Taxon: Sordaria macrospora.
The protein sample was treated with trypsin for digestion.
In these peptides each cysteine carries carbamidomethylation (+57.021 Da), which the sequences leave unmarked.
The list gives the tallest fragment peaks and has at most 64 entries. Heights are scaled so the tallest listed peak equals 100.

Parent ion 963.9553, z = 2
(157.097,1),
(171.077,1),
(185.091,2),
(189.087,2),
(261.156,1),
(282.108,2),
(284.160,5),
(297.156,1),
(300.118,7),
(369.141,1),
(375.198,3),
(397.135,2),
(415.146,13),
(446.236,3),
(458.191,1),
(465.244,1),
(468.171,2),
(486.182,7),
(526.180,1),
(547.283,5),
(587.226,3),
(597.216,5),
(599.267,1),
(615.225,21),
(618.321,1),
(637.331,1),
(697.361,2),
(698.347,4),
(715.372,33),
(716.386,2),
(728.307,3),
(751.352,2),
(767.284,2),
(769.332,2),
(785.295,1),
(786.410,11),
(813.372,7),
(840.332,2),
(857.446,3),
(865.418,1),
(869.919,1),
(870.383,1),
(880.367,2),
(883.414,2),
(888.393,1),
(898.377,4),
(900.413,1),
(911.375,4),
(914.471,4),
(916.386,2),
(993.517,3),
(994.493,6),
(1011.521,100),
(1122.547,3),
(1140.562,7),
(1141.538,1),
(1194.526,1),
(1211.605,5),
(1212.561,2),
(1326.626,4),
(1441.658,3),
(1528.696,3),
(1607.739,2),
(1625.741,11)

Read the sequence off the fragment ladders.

With a charge of 2+, the precursor at m/z 963.9553 amounts to 1925.896 Da as a neutral molecule.

y ions: C-terminus first, starting mass water plus a proton (19.018):
y2 261.156: +242.138 = a mass that would fit E + L/I, or K + N
y3 375.198: +114.042 = N
y4 446.236: +71.038 = A
y5 547.283: +101.047 = T
y6 618.321: +71.038 = A
y7 715.372: +97.051 = P
y8 786.410: +71.038 = A
y9 857.446: +71.036 = A
y10 914.471: +57.025 = G
y11 1011.521: +97.050 = P
y12 1140.562: +129.041 = E
y13 1211.605: +71.043 = A
y14 1326.626: +115.021 = D
y15 1441.658: +115.032 = D
y16 1528.696: +87.038 = S
y17 1625.741: +97.045 = P
From the last y ion to the intact peptide (MH+): 301.16 = an unresolved gap

With a proton (1.007) as the starting point, the b ladder from the N-terminus reads:
b2 189.087: +188.080 = a mass that would fit G + M, or S + T
b 916.386: +727.299 = an unresolved gap

Joining the ladders at b 189.087 and y 1625.741: 113.08 = L/I

Sequence with mass gaps: <188.080>LPSDDAEPGAAPATAN<242.138>. L is written for L/I.

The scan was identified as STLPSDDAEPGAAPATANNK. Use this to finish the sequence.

The gap of 188.080 is ST, calculated 188.080.
The gap of 242.138 is NK, calculated 242.138.
Total: 1925.897 Da calculated, 1925.896 Da from the precursor.

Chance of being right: 0.99
What each peak is:
| m/z | ion |
|---|---|
| 157.097 | int(PS-CO) |
| 171.077 | b2-H2O |
| 185.091 | int(PS) |
| 189.087 | b2 |
| 261.156 | y2 |
| 282.108 | int(PSD-H2O) |
| 284.160 | b3-H2O |
| 297.156 | int(PGAA) |
| 300.118 | int(PSD) |
| 375.198 | y3 |
| 415.146 | int(PSDD) |
| 446.236 | y4 |
| 465.244 | int(PGAAPA) |
| 486.182 | int(PSDDA) |
| 547.283 | y5 |
| 615.225 | int(PSDDAE) |
| 618.321 | y6 |
| 697.361 | y7-H2O |
| 698.347 | y7-NH3 |
| 715.372 | y7 |
| 769.332 | b8-H2O |
| 786.410 | y8 |
| 813.372 | y17++ |
| 857.446 | y9 |
| 869.919 | y18++ |
| 888.393 | a9 |
| 898.377 | b9-H2O |
| 914.471 | y10 |
| 916.386 | b9 |
| 993.517 | y11-H2O |
| 994.493 | y11-NH3 |
| 1011.521 | y11 |
| 1122.547 | y12-H2O |
| 1140.562 | y12 |
| 1194.526 | b13-H2O |
| 1211.605 | y13 |
| 1326.626 | y14 |
| 1441.658 | y15 |
| 1528.696 | y16 |
| 1607.739 | y17-H2O |
| 1625.741 | y17 |